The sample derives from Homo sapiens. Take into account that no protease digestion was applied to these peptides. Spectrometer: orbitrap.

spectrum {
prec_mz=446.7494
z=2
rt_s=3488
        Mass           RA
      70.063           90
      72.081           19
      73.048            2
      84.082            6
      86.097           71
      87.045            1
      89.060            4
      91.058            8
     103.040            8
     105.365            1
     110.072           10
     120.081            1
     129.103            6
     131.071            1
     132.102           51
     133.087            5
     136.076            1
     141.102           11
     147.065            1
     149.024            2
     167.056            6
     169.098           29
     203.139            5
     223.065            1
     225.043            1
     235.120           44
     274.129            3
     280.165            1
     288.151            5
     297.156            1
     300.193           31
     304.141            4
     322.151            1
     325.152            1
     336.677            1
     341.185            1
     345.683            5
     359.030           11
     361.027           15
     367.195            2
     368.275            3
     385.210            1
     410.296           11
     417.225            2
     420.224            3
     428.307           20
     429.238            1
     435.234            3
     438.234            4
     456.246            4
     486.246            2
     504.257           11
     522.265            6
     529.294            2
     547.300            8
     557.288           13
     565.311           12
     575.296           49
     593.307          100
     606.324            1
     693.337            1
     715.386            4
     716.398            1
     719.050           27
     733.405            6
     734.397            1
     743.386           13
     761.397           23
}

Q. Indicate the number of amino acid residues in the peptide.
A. 9 residues long.

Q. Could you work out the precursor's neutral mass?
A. The value is 891.484 Da, the product of (m/z − 1.00728) and 2.

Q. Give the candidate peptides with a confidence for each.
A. HPSLSAPAL
Chance of being right: 99%

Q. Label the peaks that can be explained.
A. 132.10 (y1), 203.14 (y2), 300.19 (y3), 235.12 (b2), 322.15 (b3), 435.23 (b4), 522.27 (b5), 593.31 (b6), 297.16 (b6++), 345.68 (b7++), 761.40 (b8), 304.14 (b3-H2O), 417.23 (b4-H2O), 504.26 (b5-H2O), 575.30 (b6-H2O), 288.15 (b6-H2O++), 336.68 (b7-H2O++), 743.39 (b8-H2O), 565.31 (a6), 733.41 (a8), 438.23 (p-NH3++), 141.10 (int AP-CO), 169.10 (int AP), 385.21 (int PSLS), 456.25 (int PSLSA), 86.10 (L/I immonium), 110.07 (H immonium)

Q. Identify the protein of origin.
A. CREB-regulated transcription coactivator 2 (CRTC2, Q53ET0), residues 389 to 397.